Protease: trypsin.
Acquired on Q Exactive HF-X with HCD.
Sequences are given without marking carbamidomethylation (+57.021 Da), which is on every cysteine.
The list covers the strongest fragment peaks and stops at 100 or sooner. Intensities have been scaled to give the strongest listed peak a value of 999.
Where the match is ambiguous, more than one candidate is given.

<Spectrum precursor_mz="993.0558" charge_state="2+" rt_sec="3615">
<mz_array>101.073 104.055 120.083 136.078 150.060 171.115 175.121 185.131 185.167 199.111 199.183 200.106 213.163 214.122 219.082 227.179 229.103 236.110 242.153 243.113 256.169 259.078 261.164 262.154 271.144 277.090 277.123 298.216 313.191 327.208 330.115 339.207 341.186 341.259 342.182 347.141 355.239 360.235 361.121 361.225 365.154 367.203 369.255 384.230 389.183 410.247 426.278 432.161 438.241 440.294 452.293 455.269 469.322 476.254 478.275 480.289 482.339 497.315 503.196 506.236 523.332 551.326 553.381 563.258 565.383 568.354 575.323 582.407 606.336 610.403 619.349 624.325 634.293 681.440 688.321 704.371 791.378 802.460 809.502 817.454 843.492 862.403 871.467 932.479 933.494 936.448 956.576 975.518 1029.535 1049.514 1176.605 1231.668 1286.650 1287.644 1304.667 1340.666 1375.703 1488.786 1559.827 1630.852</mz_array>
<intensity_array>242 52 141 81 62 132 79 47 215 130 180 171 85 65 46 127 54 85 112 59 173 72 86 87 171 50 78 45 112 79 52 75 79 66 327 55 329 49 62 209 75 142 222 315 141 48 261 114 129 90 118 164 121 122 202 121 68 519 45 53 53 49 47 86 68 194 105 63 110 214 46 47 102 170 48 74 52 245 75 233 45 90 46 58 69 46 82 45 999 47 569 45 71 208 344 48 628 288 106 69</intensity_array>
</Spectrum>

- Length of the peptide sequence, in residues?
  Length: 18 residues.

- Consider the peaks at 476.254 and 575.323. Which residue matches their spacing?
  Between the peaks lies a gap of 99.069, matching valine (V), for which the residue mass is 99.068.

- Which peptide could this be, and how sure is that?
  LIQAALAQFPDLEVDVSR - 0.99

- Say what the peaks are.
  101.073 (immonium Q) | 120.083 (immonium F) | 175.121 (y1) | 185.131 (AL internal) | 199.183 (a2) | 200.106 (QA internal) | 227.179 (b2) | 242.153 (IQ internal) | 256.169 (AAL internal) | 262.154 (y2) | 271.144 (QAA internal) | 313.191 (IQA internal) | 327.208 (AALA internal) | 355.239 (b3) | 361.225 (y3) | 384.230 (IQAA internal) | 426.278 (b4) | 469.322 (a5) | 476.254 (y4) | 480.289 (b5-NH3) | 497.315 (b5) | 575.323 (y5) | 582.407 (a6) | 610.403 (b6) | 681.440 (b7) | 704.371 (y6) | 809.502 (b8) | 817.454 (y7) | 932.479 (y8) | 956.576 (b9) | 1029.535 (y9) | 1176.605 (y10) | 1286.650 (y11-H2O) | 1287.644 (y11-NH3) | 1304.667 (y11) | 1375.703 (y12) | 1488.786 (y13) | 1559.827 (y14)

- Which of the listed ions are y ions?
  y1, y2, y3, y4, y5, y6, y7, y8, y9, y10, y11, y12, y13 and y14.

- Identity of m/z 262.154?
  The ion y2 accounts for m/z 262.154: the last 2 residues (SR), charge 1+.

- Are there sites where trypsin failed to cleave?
  The peptide contains none.

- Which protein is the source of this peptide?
  Putative pyruvate, phosphate dikinase regulatory protein (CKN69_09690, A0A5F0MBR8, Carnobacterium divergens), residues 23 to 40; the same sequence is also encoded elsewhere (other genes: 1).